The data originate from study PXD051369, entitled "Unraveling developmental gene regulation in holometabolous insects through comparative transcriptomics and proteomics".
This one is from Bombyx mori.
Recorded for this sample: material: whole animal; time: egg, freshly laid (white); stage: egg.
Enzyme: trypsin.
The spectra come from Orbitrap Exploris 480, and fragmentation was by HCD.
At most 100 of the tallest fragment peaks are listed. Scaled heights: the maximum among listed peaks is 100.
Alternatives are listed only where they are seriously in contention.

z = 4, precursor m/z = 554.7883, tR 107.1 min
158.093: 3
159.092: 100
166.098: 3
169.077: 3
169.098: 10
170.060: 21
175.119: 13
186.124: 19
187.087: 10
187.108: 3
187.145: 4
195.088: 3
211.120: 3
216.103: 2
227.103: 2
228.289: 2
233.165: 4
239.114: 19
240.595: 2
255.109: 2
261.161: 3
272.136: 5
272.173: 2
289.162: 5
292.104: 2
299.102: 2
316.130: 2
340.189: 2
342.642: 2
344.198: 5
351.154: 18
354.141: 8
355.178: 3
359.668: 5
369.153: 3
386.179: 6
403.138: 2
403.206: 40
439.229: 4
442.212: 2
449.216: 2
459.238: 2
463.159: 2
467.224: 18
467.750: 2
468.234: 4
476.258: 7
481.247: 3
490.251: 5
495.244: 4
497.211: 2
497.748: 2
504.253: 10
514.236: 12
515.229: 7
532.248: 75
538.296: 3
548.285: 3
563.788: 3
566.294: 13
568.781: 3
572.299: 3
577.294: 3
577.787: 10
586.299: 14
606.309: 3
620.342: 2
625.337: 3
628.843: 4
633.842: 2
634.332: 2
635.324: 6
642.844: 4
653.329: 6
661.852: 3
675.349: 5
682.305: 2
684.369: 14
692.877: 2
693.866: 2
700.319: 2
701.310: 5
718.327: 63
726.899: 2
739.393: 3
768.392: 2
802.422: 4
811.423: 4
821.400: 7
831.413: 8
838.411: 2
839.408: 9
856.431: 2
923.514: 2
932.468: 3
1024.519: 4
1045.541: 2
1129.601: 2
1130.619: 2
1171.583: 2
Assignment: HTDLVSWK(cam)FITLWENNR
Estimated confidence: high, 90%
Modifications: carbamidomethylation on K8 | Formula: C102H150N28O28 | Error: +3.0 ppm | Matched intensity: 71% | Organism: Bombyx mori | Neutral mass: 2215.124 Da
Fragment ions: y1-17 at 158.09, immonium W at 159.09, int VS-18 at 169.10, y1 at 175.12, int VS at 187.11, a2 at 211.12, int FI-28 at 233.17, b2 at 239.11, int FI at 261.16, y2-17 at 272.14, y2 at 289.16, int WE at 316.13, y5-17^2 at 351.15, b3 at 354.14, y5^2 at 359.67, y3-17 at 386.18, y3 at 403.21, a4 at 439.23, b4-18 at 449.22, int SWK(cam) at 459.24, b4 at 467.22, b8-17^2 at 504.25, y4-18 at 514.24, y4 at 532.25, a5 at 538.30, b5-18 at 548.29, b5 at 566.29, b9-18^2 at 577.29, b9-17^2 at 577.79, b9^2 at 586.30, int SWK(cam)F at 606.31, b10-18^2 at 633.84, b10-17^2 at 634.33, b10^2 at 642.84, b6 at 653.33, y5-18 at 700.32, y5 at 718.33, b7-18 at 821.40, y6 at 831.41, b7 at 839.41, y7 at 932.47, b8 at 1024.52, y8 at 1045.54, b9 at 1171.58